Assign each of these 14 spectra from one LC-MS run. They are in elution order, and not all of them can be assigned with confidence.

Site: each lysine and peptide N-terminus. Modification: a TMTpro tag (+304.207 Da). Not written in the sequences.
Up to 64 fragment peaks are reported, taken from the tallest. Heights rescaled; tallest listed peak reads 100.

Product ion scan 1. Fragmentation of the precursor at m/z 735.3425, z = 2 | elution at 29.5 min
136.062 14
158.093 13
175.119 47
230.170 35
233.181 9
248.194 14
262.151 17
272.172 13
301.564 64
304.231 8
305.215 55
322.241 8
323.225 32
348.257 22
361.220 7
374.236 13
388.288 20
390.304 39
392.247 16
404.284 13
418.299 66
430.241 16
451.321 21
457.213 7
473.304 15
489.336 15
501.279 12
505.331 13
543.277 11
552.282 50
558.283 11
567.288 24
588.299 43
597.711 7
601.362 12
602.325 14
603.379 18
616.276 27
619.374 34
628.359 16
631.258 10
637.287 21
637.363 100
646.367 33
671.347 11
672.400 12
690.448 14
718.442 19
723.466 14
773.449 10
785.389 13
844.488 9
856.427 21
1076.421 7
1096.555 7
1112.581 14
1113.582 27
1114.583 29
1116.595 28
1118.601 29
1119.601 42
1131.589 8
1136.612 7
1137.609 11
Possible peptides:
#1 LANS[Phospho]TAS[Phospho]VSR | probable, 95%
Modified residues: phosphorylation on S4 and phosphorylation on S7
Chemical formula: C48[13C]7H99N15[15N]2O25P2
Protein match: A-type voltage-gated potassium channel KCND1 (Kcnd1, Q03719)
Identified fragments: 175.12 [y1]; 262.15 [y2]; 361.22 [y3]; 418.30 [b1]; 489.34 [b2]; 603.38 [b3]; 158.09 [y1-NH3]; 430.24 [y4-H3PO4]; 501.28 [y5-H3PO4]; 602.33 [y6-H3PO4]; 672.40 [b4-H3PO4]; 773.45 [b5-H3PO4]; 844.49 [b6-H3PO4]; 390.30 [a1]; 305.22 [whole tag]

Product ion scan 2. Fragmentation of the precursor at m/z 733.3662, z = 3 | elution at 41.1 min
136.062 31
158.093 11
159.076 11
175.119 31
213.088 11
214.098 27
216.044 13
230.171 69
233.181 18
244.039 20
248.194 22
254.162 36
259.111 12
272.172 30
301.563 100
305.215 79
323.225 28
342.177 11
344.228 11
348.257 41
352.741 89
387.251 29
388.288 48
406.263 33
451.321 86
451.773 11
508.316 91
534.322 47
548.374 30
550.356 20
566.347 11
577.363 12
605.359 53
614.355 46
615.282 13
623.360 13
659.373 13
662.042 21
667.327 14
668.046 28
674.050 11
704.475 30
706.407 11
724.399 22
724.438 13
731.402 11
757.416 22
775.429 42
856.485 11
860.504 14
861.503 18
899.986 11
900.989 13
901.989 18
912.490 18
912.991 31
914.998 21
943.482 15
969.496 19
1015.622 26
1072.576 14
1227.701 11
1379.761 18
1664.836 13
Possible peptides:
#1 TQATS[Phospho]PDLES[Phospho]PRK | secure, 98%
Modified residues: phosphorylation on S5 and phosphorylation on S10
Chemical formula: C75[13C]14H152N20[15N]4O35P2
Protein match: [F-actin]-monooxygenase MICAL2 (Mical2, Q8BML1)
Identified fragments: 451.32 [y1]; 704.48 [y3]; 352.74 [y3^2]; 406.26 [b1]; 534.32 [b2]; 605.36 [b3]; 706.41 [b4]; 344.23 [y3-NH3^2]; 387.25 [y4-H3PO4^2]; 451.77 [y5-H3PO4^2]; 1015.62 [y6-H3PO4]; 508.32 [y6-H3PO4^2]; 1227.70 [y8-H3PO4]; 614.36 [y8-H3PO4^2]; 775.43 [b5-H3PO4]; 577.36 [a3]; 305.22 [whole tag]

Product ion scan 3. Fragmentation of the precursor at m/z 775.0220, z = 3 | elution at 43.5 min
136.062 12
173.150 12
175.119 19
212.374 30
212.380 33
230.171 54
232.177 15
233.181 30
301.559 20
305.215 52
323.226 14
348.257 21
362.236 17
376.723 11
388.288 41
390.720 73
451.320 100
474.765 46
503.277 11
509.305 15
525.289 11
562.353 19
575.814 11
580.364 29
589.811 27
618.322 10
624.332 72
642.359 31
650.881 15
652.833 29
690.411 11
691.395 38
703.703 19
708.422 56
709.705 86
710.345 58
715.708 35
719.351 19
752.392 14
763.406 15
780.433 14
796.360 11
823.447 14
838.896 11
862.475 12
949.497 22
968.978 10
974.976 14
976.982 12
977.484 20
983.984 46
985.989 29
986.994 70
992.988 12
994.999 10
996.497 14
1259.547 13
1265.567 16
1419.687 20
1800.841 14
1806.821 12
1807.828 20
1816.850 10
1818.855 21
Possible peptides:
#1 GFDRVS[Phospho]TEGS[Phospho]DQEK | probable, 90%
#2 GFDRVST[Phospho]EGS[Phospho]DQEK | outside chance, 10%
The peaks do not settle the modification site.
Modified residues: phosphorylation on S6 and phosphorylation on S10
Chemical formula: C79[13C]14H151N21[15N]4O39P2
Protein match: Peptidyl-glycine alpha-amidating monooxygenase (Pam, P97467)
Identified fragments, assuming the first: 451.32 [y1]; 580.36 [y2]; 708.42 [y3]; 823.45 [y4]; 362.24 [b1]; 509.31 [b2]; 624.33 [b3]; 780.43 [b4]; 390.72 [b4^2]; 562.35 [y2-H2O]; 690.41 [y3-H2O]; 691.40 [y3-NH3]; 949.50 [y6-H3PO4]; 763.41 [b4-NH3]; 862.48 [b5-NH3]; 474.77 [b6-H3PO4^2]; 525.29 [b7-H3PO4^2]; 589.81 [b8-H3PO4^2]; 618.32 [b9-H3PO4^2]; 305.22 [whole tag]

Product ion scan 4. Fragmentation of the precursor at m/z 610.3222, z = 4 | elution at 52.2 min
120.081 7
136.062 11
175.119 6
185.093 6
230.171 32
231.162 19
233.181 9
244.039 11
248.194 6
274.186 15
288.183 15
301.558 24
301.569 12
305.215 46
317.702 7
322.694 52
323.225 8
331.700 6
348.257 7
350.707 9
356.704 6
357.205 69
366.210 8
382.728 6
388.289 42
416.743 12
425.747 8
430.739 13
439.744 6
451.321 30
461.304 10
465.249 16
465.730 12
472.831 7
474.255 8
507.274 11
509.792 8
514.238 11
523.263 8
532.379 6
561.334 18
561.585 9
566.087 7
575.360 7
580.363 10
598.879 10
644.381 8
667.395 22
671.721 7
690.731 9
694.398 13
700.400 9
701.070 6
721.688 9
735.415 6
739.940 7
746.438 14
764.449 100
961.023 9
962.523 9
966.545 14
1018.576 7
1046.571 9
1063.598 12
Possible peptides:
#1 RNS[Phospho]SFS[Phospho]VKPSEK | probable, 90%
#2 RNSS[Phospho]FS[Phospho]VKPSEK | outside chance, 10%
The peaks do not settle the modification site.
Modified residues: phosphorylation on S3 and phosphorylation on S6
Chemical formula: C82[13C]21H173N21[15N]6O35P2
Protein match: DENN domain containing 4A (Dennd4a, E9Q8V6)
Identified fragments, assuming the first: 451.32 [y1]; 580.36 [y2]; 667.40 [y3]; 764.45 [y4]; 382.73 [y4^2]; 598.88 [y5^2]; 231.16 [b1^2]; 575.36 [b2]; 288.18 [b2^2]; 746.44 [y4-H2O]; 644.38 [b3-H3PO4]; 322.69 [b3-H3PO4^2]; 366.21 [b4-H3PO4^2]; 439.74 [b5-H3PO4^2]; 120.08 [F immonium]; 305.22 [whole tag]

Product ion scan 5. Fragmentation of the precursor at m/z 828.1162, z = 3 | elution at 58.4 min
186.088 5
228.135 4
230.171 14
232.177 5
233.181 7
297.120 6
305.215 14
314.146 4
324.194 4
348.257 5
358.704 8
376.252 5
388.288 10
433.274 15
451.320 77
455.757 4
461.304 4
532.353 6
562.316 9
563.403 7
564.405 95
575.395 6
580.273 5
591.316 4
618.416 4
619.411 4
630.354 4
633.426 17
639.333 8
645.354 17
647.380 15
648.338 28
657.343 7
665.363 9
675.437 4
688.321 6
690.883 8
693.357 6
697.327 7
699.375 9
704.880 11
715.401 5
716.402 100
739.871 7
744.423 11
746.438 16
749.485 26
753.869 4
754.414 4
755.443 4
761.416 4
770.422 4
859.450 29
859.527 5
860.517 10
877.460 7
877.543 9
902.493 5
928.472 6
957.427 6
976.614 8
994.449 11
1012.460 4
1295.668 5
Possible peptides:
#1 ARDS[Phospho]PPPSSNIVQGQIK | secure, 99%
Modified residues: phosphorylation on S4
Chemical formula: C92[13C]14H179N26[15N]4O35P
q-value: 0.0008
Protein match: WD repeat-containing protein 7 (Wdr7, Q920I9)
Identified fragments: 451.32 [y1]; 564.41 [y2]; 749.49 [y4]; 877.54 [y5]; 976.61 [y6]; 376.25 [b1]; 532.35 [b2]; 647.38 [b3]; 324.19 [b3^2]; 697.33 [b10^2]; 753.87 [b11^2]; 675.44 [y3-NH3]; 860.52 [y5-NH3]; 630.35 [b3-NH3]; 716.40 [b4-H3PO4]; 358.70 [b4-H3PO4^2]; 455.76 [b6-H3PO4^2]; 591.32 [b9-H3PO4^2]; 1295.67 [b10-H3PO4]; 648.34 [b10-H3PO4^2]; 688.32 [b10-H2O^2]; 704.88 [b11-H3PO4^2]; 754.41 [b12-H3PO4^2]; 348.26 [a1]; 186.09 [internal QG]; 228.14 [internal NI]; 314.15 [internal QGQ]; 580.27 [internal PPPSSN]; 305.22 [whole tag]

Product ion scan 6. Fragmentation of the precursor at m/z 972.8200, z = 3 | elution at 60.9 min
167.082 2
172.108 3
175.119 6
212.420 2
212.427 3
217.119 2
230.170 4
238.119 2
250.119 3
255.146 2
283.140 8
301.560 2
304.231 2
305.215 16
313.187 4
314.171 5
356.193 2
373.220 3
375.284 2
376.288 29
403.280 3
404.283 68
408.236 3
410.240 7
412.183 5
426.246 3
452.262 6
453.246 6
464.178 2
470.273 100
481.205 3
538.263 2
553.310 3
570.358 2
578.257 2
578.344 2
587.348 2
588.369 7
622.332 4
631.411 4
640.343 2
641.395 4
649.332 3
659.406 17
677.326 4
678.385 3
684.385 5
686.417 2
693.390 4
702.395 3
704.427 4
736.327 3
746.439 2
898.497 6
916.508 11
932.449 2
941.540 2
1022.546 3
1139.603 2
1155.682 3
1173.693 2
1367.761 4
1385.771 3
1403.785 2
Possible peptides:
#1 VPSAPGQES[Phospho]PVPDTKST[Phospho]PPTR | probable, 90%
#2 VPSAPGQES[Phospho]PVPDTKS[Phospho]TPPTR | outside chance, 5%
The peaks do not settle the modification site.
Modified residues: phosphorylation on S9 and phosphorylation on T17
Chemical formula: C108[13C]14H202N28[15N]4O45P2
Protein match: Microtubule-associated protein 1A (Map1a, Q9QYR6)
Identified fragments, assuming the first: 175.12 [y1]; 373.22 [y3]; 470.27 [y4]; 404.28 [b1]; 588.37 [b3]; 659.41 [b4]; 941.54 [b7]; 356.19 [y3-NH3]; 452.26 [y4-H2O]; 453.25 [y4-NH3]; 553.31 [y5-H3PO4]; 640.34 [y6-H3PO4]; 1173.69 [y8-H3PO4]; 587.35 [y8-H3PO4^2]; 1385.77 [y10-H3PO4]; 693.39 [y10-H3PO4^2]; 570.36 [b3-H2O]; 641.40 [b4-H2O]; 1139.60 [b9-H3PO4]; 376.29 [a1]; 631.41 [a4]; 283.14 [internal PGQ]; 412.18 [internal PGQE]; 538.26 [internal PSAPGQ]; 746.44 [internal PDTK]; 305.22 [whole tag]

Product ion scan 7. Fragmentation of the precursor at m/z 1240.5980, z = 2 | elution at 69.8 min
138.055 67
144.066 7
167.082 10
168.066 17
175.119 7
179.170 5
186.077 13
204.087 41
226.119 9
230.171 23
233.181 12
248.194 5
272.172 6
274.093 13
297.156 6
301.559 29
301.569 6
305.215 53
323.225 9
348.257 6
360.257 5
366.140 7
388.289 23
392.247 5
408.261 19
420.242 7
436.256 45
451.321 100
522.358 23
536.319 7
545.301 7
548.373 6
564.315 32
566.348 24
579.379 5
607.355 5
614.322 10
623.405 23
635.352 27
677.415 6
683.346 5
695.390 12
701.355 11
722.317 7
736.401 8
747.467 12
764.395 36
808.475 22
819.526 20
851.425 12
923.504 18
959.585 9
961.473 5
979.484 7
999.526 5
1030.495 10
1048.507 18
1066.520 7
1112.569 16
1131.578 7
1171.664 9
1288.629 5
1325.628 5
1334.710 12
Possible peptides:
#1 MQAESQS[Phospho]PTNVDLEDK | probable, 90%
#2 MQAESQSPT[Phospho]NVDLEDK | outside chance, 10%
The peaks do not settle the modification site.
Modified residues: phosphorylation on S7
Chemical formula: C88[13C]14H169N22[15N]4O40PS
Protein match: 182 kDa tankyrase-1-binding protein (Tnks1bp1, P58871)
Identified fragments, assuming the first: 451.32 [y1]; 566.35 [y2]; 695.39 [y3]; 808.48 [y4]; 923.50 [y5]; 1334.71 [y9]; 436.26 [b1]; 564.32 [b2]; 635.35 [b3]; 764.40 [b4]; 851.43 [b5]; 979.48 [b6]; 961.47 [b6-H2O]; 1048.51 [b7-H3PO4]; 408.26 [a1]; 536.32 [a2]; 607.36 [a3]; 736.40 [a4]; 305.22 [whole tag]

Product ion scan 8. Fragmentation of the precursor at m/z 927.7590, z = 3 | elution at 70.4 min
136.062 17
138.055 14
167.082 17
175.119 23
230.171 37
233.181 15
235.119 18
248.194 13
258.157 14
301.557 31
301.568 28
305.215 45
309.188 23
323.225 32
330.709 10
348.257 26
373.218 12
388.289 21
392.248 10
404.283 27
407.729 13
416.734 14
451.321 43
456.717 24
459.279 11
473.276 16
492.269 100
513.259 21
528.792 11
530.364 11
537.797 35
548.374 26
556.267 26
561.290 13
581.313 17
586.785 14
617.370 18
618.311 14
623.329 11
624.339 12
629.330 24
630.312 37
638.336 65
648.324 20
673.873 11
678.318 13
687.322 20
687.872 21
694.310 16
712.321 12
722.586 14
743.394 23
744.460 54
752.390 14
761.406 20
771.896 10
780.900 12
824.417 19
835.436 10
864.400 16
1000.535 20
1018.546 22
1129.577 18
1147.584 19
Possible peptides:
#1 RSS[Phospho]AGSLESNVEGSIISS[Phospho]PHM[Oxidation]R | uncertain, 45%
#2 RS[Phospho]SAGSLESNVEGSIISS[Phospho]PHM[Oxidation]R | outside chance, 20%
#3 RSS[Phospho]AGSLESNVEGSIIS[Phospho]SPHM[Oxidation]R | outside chance, 15%
#4 RSS[Phospho]AGSLESNVEGS[Phospho]IISSPHM[Oxidation]R | outside chance, 5%
The peaks do not settle the modification site.
Protein match: IQ motif and Sec7 domain 1 (Iqsec1, E9PUA3)
Identified fragments, assuming the first: 175.12 [y1]; 556.27 [y4]; 586.79 [b8^2]; 630.31 [b9^2]; 687.32 [b10^2]; 258.16 [y2-CH4SO]; 492.27 [y4-CH4SO]; 712.32 [y6-H3PO4]; 617.37 [b3-H3PO4]; 309.19 [b3-H3PO4^2]; 373.22 [b5-H3PO4^2]; 416.73 [b6-H3PO4^2]; 456.72 [b6-H2O^2]; 473.28 [b7-H3PO4^2]; 513.26 [b7-H2O^2]; 537.80 [b8-H3PO4^2]; 581.31 [b9-H3PO4^2]; 638.34 [b10-H3PO4^2]; 678.32 [b10-H2O^2]; 687.87 [b11-H3PO4^2]; 752.39 [b12-H3PO4^2]; 780.90 [b13-H3PO4^2]; 824.42 [b14-H3PO4^2]; 864.40 [b14-H2O^2]; 305.22 [whole tag]

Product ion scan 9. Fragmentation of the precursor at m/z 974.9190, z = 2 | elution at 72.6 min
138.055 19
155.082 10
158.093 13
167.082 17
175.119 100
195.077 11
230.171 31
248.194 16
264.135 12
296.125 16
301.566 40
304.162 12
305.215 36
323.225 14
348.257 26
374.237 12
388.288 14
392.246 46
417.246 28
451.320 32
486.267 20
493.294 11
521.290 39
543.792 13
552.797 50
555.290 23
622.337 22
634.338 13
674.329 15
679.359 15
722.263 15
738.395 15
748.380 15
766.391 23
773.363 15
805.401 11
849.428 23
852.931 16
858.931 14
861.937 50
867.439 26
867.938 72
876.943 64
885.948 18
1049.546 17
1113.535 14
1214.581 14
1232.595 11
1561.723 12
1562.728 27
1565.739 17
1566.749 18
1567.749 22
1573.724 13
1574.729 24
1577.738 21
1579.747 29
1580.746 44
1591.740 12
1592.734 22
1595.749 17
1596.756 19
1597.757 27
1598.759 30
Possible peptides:
#1 SETGSTIS[Phospho]MSS[Phospho]LER | favoured, 75%
#2 SETGSTISMS[Phospho]S[Phospho]LER | outside chance, 20%
The peaks do not settle the modification site.
Identified fragments, assuming the first: 175.12 [y1]; 304.16 [y2]; 417.25 [y3]; 392.25 [b1]; 521.29 [b2]; 622.34 [b3]; 679.36 [b4]; 766.39 [b5]; 867.44 [b6]; 158.09 [y1-NH3]; 486.27 [y4-H3PO4]; 748.38 [b5-H2O]; 849.43 [b6-H2O]; 1049.55 [b8-H3PO4]; 493.29 [a2]; 738.40 [a5]; 305.22 [whole tag]

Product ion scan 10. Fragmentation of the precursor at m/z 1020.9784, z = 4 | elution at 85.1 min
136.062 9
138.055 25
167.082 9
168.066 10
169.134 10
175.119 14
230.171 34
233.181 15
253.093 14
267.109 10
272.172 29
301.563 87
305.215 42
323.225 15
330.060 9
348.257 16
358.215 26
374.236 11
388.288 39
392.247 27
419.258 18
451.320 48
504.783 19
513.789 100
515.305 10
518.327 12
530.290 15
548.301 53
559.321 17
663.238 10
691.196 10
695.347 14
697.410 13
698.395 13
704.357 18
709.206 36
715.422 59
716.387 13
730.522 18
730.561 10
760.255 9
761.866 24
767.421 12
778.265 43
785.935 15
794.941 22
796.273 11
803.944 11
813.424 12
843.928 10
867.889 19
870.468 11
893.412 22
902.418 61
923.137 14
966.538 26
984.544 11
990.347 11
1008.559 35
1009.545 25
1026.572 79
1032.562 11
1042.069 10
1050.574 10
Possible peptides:
#1 SSS[Phospho]PTSHWKPLAPDPS[Phospho]DDEHDPVDSISRPR | favoured, 65%
#2 SS[Phospho]SPTSHWKPLAPDPS[Phospho]DDEHDPVDSISRPR | outside chance, 15%
The peaks do not settle the modification site.
Identified fragments, assuming the first: 175.12 [y1]; 272.17 [y2]; 515.31 [y4]; 715.42 [y6]; 358.22 [y6^2]; 1026.57 [y9]; 513.79 [y9^2]; 704.36 [y12^2]; 761.87 [y13^2]; 392.25 [b1]; 843.93 [b9^2]; 697.41 [y6-H2O]; 698.40 [y6-NH3]; 813.42 [y7-NH3]; 1008.56 [y9-H2O]; 1009.55 [y9-NH3]; 504.78 [y9-H2O^2]; 695.35 [y12-H2O^2]; 902.42 [y16-H3PO4^2]; 548.30 [b3-H3PO4]; 794.94 [b9-H3PO4^2]; 253.09 [internal HD]; 267.11 [internal EH]; 305.22 [whole tag]

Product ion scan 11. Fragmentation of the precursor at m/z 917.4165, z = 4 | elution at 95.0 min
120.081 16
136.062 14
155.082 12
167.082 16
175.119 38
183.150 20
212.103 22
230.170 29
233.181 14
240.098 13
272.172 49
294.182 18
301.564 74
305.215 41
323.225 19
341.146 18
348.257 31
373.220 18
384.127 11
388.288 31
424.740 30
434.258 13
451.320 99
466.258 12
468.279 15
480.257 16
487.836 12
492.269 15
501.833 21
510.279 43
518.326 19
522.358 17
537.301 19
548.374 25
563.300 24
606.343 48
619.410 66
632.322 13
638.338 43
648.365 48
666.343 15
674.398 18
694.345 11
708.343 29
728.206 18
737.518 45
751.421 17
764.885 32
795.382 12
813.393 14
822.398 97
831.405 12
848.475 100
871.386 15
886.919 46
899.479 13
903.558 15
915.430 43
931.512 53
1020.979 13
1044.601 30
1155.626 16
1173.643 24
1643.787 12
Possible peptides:
#1 YS[Phospho]EERESTFLDEGPNEQEIT[Phospho]PLQHTPR | uncertain, 50%
#2 YSEERES[Phospho]TFLDEGPNEQEIT[Phospho]PLQHTPR | outside chance, 30%
#3 YSEEREST[Phospho]FLDEGPNEQEIT[Phospho]PLQHTPR | outside chance, 15%
The peaks do not settle the modification site.
Protein match: Microtubule-associated protein 1A (Map1a, Q9QYR6)
Identified fragments, assuming the first: 175.12 [y1]; 272.17 [y2]; 373.22 [y3]; 510.28 [y4]; 638.34 [y5]; 751.42 [y6]; 848.48 [y7]; 424.74 [y7^2]; 468.28 [b1]; 871.39 [b11^2]; 492.27 [y4-H2O]; 931.51 [y8-H3PO4]; 466.26 [y8-H3PO4^2]; 1044.60 [y9-H3PO4]; 1173.64 [y10-H3PO4]; 537.30 [b2-H3PO4]; 666.34 [b3-H3PO4]; 795.38 [b4-H3PO4]; 708.34 [b9-H3PO4^2]; 764.89 [b10-H3PO4^2]; 1643.79 [b11-H3PO4]; 822.40 [b11-H3PO4^2]; 886.92 [b12-H3PO4^2]; 915.43 [b13-H3PO4^2]; 1020.98 [b15-H3PO4^2]; 155.08 [internal GP]; 212.10 [internal PN]; 341.15 [internal PNE]; 480.26 [internal LQHT]; 120.08 [F immonium]; 305.22 [whole tag]

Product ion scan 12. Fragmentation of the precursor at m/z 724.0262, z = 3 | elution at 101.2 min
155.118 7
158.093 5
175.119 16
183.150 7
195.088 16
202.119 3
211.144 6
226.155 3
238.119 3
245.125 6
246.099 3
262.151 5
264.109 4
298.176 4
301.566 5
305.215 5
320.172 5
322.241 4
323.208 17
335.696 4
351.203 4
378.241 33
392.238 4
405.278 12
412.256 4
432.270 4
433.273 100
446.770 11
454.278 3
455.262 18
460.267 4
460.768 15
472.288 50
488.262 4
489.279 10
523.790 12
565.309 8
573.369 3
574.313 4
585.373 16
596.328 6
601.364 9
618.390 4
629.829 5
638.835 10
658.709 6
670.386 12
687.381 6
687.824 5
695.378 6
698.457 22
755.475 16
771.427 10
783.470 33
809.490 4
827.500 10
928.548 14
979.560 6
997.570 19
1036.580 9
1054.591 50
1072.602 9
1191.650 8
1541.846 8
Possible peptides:
#1 QPAS[Phospho]LHGS[Phospho]TELLPLSR | probable, 95%
Modified residues: phosphorylation on S4 and phosphorylation on S8
Chemical formula: C82[13C]7H151N23[15N]2O33P2
Protein match: Rab GTPase-binding effector protein 2 (Rabep2, Q91WG2)
Identified fragments: 175.12 [y1]; 262.15 [y2]; 472.29 [y4]; 585.37 [y5]; 698.46 [y6]; 827.50 [y7]; 928.55 [y8]; 433.27 [b1]; 601.36 [b3]; 158.09 [y1-NH3]; 245.13 [y2-NH3]; 454.28 [y4-H2O]; 455.26 [y4-NH3]; 809.49 [y7-H2O]; 997.57 [y9-H3PO4]; 1054.59 [y10-H3PO4]; 1191.65 [y11-H3PO4]; 596.33 [y11-H3PO4^2]; 670.39 [b4-H3PO4]; 783.47 [b5-H3PO4]; 460.77 [b6-H3PO4^2]; 489.28 [b7-H3PO4^2]; 687.82 [b10-H3PO4^2]; 405.28 [a1]; 573.37 [a3]; 183.15 [internal LP-CO]; 195.09 [internal HG]; 211.14 [internal LP]; 298.18 [internal PLS]; 305.22 [whole tag]

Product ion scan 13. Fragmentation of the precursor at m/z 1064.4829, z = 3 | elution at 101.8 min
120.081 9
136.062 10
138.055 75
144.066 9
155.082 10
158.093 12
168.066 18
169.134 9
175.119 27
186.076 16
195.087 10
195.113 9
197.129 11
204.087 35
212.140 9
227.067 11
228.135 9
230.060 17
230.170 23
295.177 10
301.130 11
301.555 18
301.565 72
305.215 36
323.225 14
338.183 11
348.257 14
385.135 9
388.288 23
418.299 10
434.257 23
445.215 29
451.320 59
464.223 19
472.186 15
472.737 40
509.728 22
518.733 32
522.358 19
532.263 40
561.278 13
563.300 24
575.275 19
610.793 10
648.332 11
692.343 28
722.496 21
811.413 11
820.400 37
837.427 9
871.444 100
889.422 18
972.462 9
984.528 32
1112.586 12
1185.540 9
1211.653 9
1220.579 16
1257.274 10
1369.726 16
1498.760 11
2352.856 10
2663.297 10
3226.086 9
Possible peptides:
#1 EEEQS[Phospho]M[Oxidation]LAMEDEGTVQLPLEGHYR | secure, 99%
Modified residues: phosphorylation on S5 and oxidation on M6
Chemical formula: C125[13C]7H209N32[15N]2O51PS2
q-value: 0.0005
Protein match: Sodium-driven chloride bicarbonate exchanger (Slc4a10, Q5DTL9)
Identified fragments: 175.12 [y1]; 338.18 [y2]; 532.26 [y4]; 871.44 [y7]; 984.53 [y8]; 1112.59 [y9]; 1211.65 [y10]; 1369.73 [y12]; 1498.76 [y13]; 434.26 [b1]; 563.30 [b2]; 692.34 [b3]; 820.40 [b4]; 158.09 [y1-NH3]; 889.42 [b5-H3PO4]; 1220.58 [b8-H3PO4]; 445.22 [internal LAME]; 305.22 [whole tag]

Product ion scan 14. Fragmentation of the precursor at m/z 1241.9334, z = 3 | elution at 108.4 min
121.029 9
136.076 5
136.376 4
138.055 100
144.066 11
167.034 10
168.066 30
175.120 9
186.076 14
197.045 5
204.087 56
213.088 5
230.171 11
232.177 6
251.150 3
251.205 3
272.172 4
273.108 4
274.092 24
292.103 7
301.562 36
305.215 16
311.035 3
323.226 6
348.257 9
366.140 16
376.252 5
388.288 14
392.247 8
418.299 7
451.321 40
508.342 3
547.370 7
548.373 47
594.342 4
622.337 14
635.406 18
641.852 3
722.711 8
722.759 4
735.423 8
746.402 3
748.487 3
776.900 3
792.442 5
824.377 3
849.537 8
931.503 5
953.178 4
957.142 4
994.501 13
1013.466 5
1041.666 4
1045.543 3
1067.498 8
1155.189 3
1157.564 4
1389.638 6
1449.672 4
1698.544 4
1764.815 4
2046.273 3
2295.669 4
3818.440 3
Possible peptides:
#1 STELGSDYYELSDSRGS[Phospho]AQESLDTISPK | uncertain, 50%
#2 STELGSDYYELSDS[Phospho]RGSAQESLDTISPK | outside chance, 35%
#3 STELGSDYYELSDSRGSAQES[Phospho]LDTISPK | outside chance, 10%
The peaks do not settle the modification site.
Protein match: Microtubule-associated protein 2 (Map2, P20357)
Identified fragments, assuming the first: 451.32 [y1]; 548.37 [y2]; 635.41 [y3]; 748.49 [y4]; 849.54 [y5]; 392.25 [b1]; 622.34 [b3]; 735.42 [b4]; 792.44 [b5]; 994.50 [b7]; 1157.56 [b8]; 1449.67 [b10]; 1764.82 [b13]; 931.50 [y15-H3PO4^2]; 1067.50 [b17-H3PO4^2]; 594.34 [a3]; 136.08 [Y immonium]; 305.22 [whole tag]

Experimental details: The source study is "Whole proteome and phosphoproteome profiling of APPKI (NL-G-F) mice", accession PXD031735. The sample comes from Mus musculus. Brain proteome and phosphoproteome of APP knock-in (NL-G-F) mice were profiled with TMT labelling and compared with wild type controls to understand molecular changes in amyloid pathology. The digest was prepared with trypsin. Mass spectrometer Q Exactive HF, fragmentation HCD.